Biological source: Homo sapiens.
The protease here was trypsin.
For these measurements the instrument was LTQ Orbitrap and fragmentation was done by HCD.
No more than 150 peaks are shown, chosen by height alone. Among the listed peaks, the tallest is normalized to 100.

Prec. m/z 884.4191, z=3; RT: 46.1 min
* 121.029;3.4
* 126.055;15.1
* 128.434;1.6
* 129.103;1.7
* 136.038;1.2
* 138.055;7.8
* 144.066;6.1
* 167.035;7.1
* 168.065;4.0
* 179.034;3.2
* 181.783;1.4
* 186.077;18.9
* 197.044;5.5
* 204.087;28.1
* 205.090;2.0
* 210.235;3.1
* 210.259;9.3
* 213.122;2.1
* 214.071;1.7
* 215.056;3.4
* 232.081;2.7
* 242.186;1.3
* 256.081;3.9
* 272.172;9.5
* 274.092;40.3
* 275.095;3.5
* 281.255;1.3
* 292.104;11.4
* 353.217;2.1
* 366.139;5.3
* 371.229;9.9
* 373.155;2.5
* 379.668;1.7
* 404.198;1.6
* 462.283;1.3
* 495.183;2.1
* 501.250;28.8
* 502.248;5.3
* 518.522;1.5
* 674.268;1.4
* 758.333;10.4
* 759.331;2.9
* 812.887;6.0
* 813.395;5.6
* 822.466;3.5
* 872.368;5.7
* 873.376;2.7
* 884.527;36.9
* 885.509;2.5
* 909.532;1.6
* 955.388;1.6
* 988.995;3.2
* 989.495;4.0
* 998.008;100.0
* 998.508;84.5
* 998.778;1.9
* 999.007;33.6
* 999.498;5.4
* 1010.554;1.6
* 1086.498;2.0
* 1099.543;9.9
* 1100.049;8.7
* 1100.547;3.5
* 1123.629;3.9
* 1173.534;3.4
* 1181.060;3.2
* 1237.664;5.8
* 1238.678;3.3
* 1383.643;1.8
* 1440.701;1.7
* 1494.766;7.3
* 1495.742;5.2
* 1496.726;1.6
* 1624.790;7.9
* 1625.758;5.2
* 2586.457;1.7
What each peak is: 998.008 (Y0++), 998.508 (Y0++ isotope), 274.092 (ox NeuAc-H2O), 999.007 (Y0++ 2nd isotope), 501.250 (y4+), 204.087 (ox HexNAc), 186.077 (ox HexNAc-H2O), 292.104 (ox NeuAc), 758.333 (y6+), 371.229 (b3+), 1099.543 (Y1++), 1100.049 (Y1++ isotope), 1624.790 (y15+), 138.055 (ox HexNAc fragment), 1494.766 (b14+), 144.066 (ox HexNAc fragment), 812.887 (y15++), 1237.664 (b12+), 872.368 (y7+), 813.395 (y15++ isotope), 366.139 (ox HexHexNAc), 168.065 (ox HexNAc-2H2O), 1123.629 (b11+), 822.466 (b8+), 1100.547 (Y1++ 2nd isotope), 275.095 (ox NeuAc-H2O isotope), 1173.534 (y10+), 1238.678 (b12+ isotope), 759.331 (y6+ isotope), 873.376 (y7+ isotope), 353.217 (b3-H2O+), 1086.498 (y9+), 205.090 (ox HexNAc isotope), 129.103 (y1-H2O+), 1440.701 (y13+), 379.668 (y6++), 1010.554 (b10+), 404.198 (y3+), 242.186 (b2+)
Peptide: KLEPSGPISTINPC[+57.0215]PPC[+57.0215]K plus O-linked sugar of composition HexNAc1Hex1NeuAc1 (+656.228 Da), site not determined
Reliability: 90%